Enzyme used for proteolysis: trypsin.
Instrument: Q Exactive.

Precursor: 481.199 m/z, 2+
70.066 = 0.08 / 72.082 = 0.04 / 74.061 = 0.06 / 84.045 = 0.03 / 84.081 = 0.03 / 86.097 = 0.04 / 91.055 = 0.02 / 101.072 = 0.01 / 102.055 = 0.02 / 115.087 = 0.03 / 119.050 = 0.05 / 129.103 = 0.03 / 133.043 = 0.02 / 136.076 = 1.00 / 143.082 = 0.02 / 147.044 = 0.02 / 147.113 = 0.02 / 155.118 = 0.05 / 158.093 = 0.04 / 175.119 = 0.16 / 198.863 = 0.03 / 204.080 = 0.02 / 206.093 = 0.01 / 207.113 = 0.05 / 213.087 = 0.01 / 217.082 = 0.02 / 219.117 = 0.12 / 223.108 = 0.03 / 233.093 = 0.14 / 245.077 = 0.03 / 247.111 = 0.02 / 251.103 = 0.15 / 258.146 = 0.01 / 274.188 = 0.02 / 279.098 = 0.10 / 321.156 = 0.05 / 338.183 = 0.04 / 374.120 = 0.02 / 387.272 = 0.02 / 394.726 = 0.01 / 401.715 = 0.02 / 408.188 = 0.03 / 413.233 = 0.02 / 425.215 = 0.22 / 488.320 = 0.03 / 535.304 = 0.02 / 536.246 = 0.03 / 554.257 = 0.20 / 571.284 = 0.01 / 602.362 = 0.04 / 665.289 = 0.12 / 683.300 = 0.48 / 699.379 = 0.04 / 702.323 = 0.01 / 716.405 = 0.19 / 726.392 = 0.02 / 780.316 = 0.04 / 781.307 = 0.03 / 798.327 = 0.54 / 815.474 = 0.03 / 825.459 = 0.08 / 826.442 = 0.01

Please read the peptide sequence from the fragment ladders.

At charge 2+, a precursor m/z of 481.199 gives a neutral mass of 960.383 Da.

The y-ion series, read from the C-terminus, with a start of 19.018 (water plus a proton):
y1 175.119: +156.101 = R
y2 338.183: +163.064 = Y
y3 425.215: +87.032 = S
y4 554.257: +129.042 = E
y5 683.300: +129.043 = E
y6 798.327: +115.027 = D
Subtracting the last y ion from MH+: 163.06 = Y

For the matched peptide, YDEESYR, the calculated mass is 960.382 Da.

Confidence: 0.99
Assigned peaks:
  136.08 Imm-Y
  798.33 y6
  683.30 y5
  425.22 y3
  554.26 y4
  175.12 y1
  251.10 a2
  665.29 y5-H2O
  279.10 b2
  321.16 y2-NH3
  338.18 y2
  158.09 y1-NH3
  780.32 y6-H2O
  536.25 y4-H2O
  408.19 y3-NH3
  781.31 y6-NH3
  245.08 internal-DE
  84.05 Imm-E-H2O
  102.06 Imm-E
  217.08 internal-ES
  374.12 internal-DEE
Probably co-isolated: M[+15.9949]VNNTLVR [z=2] - b2 247.11, y2 274.19, y3 387.27, y4 488.32, y5 602.36, y6 716.41, y7 815.47